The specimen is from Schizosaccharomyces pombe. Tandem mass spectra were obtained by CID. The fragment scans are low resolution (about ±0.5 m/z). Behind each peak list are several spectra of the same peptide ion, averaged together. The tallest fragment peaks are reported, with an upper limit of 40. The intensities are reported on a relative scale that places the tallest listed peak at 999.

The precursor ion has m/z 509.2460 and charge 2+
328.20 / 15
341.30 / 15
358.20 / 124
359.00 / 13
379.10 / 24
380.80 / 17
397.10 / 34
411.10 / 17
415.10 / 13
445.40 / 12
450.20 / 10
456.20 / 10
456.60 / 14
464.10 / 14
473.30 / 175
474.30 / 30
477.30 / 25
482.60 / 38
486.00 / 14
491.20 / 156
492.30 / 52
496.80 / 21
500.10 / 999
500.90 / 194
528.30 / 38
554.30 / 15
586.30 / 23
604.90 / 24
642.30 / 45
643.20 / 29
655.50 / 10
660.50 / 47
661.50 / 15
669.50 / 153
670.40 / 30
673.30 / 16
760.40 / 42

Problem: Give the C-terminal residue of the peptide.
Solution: That is lysine (K).

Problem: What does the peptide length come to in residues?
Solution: It has 9 residues.

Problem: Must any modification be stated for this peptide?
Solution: None.

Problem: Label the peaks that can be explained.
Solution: 358.20 y3 | 473.30 y4 | 474.30 y4+i | 500.10 prec-18^2 | 528.30 b5-17 | 586.30 y5 | 642.30 b6-18 | 760.40 y7

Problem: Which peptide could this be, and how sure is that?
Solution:
1. QESSIDPNK: 99%